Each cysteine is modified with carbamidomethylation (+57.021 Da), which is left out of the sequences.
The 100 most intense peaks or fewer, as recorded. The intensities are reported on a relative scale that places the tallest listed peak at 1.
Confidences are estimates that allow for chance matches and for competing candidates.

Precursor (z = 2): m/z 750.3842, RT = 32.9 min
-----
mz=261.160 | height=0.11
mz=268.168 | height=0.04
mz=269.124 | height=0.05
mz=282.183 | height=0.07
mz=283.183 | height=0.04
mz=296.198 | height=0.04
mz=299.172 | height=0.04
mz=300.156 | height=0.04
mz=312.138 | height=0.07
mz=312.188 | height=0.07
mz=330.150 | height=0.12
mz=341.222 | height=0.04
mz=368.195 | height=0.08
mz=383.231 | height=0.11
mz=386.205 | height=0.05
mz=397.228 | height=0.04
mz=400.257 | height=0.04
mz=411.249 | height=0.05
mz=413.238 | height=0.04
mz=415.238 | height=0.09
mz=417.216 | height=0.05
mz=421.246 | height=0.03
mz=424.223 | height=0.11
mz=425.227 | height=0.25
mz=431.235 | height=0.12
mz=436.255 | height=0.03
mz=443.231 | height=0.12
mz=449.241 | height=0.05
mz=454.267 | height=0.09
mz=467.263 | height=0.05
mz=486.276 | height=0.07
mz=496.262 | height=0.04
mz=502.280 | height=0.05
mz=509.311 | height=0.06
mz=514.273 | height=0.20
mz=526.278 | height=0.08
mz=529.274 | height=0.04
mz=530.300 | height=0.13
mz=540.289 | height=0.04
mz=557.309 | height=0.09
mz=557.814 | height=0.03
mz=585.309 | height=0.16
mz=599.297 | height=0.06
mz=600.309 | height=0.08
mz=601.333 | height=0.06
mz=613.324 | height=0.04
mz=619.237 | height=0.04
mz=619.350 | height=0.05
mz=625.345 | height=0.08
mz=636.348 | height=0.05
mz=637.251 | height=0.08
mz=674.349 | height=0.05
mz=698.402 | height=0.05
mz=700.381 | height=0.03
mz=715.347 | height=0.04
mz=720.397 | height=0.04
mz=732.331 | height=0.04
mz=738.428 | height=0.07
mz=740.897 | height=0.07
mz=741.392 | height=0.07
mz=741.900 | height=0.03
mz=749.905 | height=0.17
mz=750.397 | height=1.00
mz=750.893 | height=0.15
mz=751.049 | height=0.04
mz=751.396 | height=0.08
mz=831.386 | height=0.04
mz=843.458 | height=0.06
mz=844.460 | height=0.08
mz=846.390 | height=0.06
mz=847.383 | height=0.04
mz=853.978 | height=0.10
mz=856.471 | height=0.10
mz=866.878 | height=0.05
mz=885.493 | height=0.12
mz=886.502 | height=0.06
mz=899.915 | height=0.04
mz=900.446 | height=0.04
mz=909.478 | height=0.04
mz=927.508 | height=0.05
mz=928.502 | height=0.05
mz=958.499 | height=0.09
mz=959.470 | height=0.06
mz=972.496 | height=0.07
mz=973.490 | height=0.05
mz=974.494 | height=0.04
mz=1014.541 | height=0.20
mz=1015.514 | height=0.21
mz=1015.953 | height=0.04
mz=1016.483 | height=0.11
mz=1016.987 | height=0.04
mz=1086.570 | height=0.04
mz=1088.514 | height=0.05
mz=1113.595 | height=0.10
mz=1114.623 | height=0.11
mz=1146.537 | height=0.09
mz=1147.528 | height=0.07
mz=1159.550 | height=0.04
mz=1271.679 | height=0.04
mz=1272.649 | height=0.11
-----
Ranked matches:
1. LNLAELMDAPAEGR, 90%
Monoisotopic mass: 1498.7450 Da
Mass error: +5.9 ppm
Matched intensity: 8%
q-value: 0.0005
Source protein: Uncharacterized protein (MXAN_6342, Q1CYQ6)
Residues: 219-232
Taxon: Myxococcus xanthus
Precursor neutral mass: 1498.754 Da
Matched peaks:
  341.222 b3
  529.274 y5
  600.309 y6
  715.347 y7
  741.392 p-18(2+)
  741.900 p-18(2+) M+1
  846.390 y8
  900.446 b8
  959.470 y9
  1088.514 y10
  1159.550 y11
  1272.649 y12

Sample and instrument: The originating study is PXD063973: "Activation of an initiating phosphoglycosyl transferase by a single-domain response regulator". Sample origin: Myxococcus xanthus DK 1622. Sample conditions: strain: DK1622 background; material: cells. Cleavage enzyme: trypsin. The measurements used Orbitrap Exploris 480 as the mass spectrometer and HCD for fragmentation.